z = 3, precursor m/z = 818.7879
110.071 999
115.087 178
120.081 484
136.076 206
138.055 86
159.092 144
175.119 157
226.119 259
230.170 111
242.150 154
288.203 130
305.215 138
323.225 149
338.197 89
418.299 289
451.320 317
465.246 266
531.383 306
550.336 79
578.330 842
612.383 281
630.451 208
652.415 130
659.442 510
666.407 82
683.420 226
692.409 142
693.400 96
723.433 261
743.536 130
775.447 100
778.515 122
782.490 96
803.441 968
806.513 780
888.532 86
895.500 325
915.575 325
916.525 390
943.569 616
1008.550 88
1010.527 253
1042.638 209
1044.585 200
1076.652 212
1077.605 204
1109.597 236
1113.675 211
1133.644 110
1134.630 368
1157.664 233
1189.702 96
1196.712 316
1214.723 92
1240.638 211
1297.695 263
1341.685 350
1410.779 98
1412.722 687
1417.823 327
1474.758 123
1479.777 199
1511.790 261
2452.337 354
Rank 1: [TMTpro]-LLQFHVATMVDNELPGLPR (99%)
Precursor error: -0.3 ppm
Backbone bonds with an ion: 13 of 18
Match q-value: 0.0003
Protein: DNA-directed RNA polymerase subunit (Polr2a, D4A5A6)
Residues: 309-327
Neutral mass: 2453.342 Da
Stretches of unproven order: N12-E13, L14-P18
Marked peaks:
ion	m/z
imm(H)	110.07
imm(F)	120.08
y1	175.12
int LQ	242.15
intact tag	305.22
b1	418.30
b2	531.38
y6	652.42
b3	659.44
a4	778.52
b4	806.51
y8	895.50
a5	915.58
b5	943.57
y9	1010.53
b6	1042.64
y10	1109.60
b7	1113.68
b8-H2O	1196.71
b8	1214.72
y11	1240.64
y12	1341.69
y13	1412.72
y14	1511.79

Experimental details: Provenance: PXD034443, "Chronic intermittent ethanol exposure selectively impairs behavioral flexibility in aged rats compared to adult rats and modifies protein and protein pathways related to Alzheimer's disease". This one is from Rattus norvegicus. Cleavage enzyme: trypsin. Analysis was carried out on Q Exactive HF.